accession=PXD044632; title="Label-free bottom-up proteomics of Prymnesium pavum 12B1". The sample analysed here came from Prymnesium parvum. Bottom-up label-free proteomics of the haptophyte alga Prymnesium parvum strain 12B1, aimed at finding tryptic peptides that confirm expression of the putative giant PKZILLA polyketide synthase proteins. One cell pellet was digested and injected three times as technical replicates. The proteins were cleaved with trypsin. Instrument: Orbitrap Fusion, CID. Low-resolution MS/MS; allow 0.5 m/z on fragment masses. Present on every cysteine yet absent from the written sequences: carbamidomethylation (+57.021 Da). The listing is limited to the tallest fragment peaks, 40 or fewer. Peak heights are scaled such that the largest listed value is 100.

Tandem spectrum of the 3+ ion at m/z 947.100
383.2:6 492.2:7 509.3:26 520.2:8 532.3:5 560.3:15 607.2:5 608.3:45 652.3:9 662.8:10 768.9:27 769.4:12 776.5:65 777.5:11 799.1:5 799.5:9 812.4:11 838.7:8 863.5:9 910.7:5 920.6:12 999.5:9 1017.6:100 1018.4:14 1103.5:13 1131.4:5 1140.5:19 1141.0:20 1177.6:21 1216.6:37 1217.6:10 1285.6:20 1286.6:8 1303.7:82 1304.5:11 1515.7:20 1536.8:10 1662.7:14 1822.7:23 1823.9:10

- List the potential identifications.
  (pyro)-QLTPHPAASCGLSPDFCPGSPAPQHAR (0.99)

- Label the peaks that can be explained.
  y10 1017.6
b13 1303.7
y7 776.5
y5 608.3
b12 1216.6
y14 2+ 768.9
y10 2+ 509.3
b17 1822.7
y11 1177.6
y22 2+ 1141.0
b13-H2O 1285.6
b15 1515.7
b5 560.3
b16 1662.7
y10 M+1 1018.4
b11 1103.5
y9 920.6
b13 M+1 1304.5
y7 M+1 777.5
y15 2+ 812.4
y14 1536.8
b12 M+1 1217.6
b17 M+1 1823.9
y12 2+ 662.8
b13 2+ or y18 3+ 652.3
y10-H2O 999.5
b8 799.5
y8 863.5
y3 383.2
a5 532.3
y22-H2O 2+ 1131.4

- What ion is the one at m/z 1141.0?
  The peak at m/z 1141.0 belongs to y22 2+, i.e. the last 22 residues (PAASCGLSPDFCPGSPAPQHAR), charge 2+.

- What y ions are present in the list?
  y3, y5, y7, y8, y9, y10, y11, y12, y14, y15 and y22.